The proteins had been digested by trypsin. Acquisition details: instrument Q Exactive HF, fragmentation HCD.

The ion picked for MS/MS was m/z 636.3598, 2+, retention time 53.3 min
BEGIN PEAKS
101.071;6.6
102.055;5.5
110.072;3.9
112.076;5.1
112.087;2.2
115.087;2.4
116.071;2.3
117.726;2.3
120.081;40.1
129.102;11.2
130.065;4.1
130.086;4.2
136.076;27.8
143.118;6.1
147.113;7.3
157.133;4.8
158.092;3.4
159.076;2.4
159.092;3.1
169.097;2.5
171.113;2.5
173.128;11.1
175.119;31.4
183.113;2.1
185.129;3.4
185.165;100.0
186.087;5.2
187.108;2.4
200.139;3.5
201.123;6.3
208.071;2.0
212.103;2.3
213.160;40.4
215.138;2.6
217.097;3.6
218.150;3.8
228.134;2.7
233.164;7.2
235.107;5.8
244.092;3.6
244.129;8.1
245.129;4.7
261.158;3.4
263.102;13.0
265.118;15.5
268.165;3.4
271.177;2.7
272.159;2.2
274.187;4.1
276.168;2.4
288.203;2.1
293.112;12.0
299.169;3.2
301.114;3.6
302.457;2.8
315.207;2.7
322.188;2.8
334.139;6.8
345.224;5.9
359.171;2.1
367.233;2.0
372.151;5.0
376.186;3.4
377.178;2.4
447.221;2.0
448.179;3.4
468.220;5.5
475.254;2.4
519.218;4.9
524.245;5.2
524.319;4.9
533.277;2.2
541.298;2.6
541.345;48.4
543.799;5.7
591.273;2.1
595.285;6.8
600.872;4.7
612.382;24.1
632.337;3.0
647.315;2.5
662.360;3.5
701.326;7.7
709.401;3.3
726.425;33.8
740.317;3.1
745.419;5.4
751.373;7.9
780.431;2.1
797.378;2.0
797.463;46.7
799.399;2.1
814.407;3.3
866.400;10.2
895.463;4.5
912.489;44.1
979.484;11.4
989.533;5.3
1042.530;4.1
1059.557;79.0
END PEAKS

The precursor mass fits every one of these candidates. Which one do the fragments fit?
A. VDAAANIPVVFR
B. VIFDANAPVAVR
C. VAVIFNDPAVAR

Candidate B. Compare the matched b and y ions: 2 for A, 11 for B and 3 for C.

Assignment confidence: high, 99%
Explained peaks: R-17 immonium (112.087); F immonium (120.081); internal VA-28 (143.118); y1-17 (158.092); internal AP (169.097); internal VA (171.113); y1 (175.119); a2 (185.165); internal AN (186.087); b2 (213.160); internal IF-28 (233.164); internal FD-28 (235.107); internal IF (261.158); internal FD (263.102); internal APV (268.165); y2 (274.187); internal DAN (301.114); internal FDA (334.139); y3 (345.224); internal PVAV (367.233); internal DANA (372.151); internal IFD (376.186); internal IFDA (447.221); internal FDAN (448.179); b4 (475.254); y5-17 (524.319); y5 (541.345); y6 (612.382); y7-17 (709.401); y7 (726.425); y8-17 (780.431); y8 (797.463); y9-17 (895.463); y9 (912.489); y10-17 (1042.530); y10 (1059.557)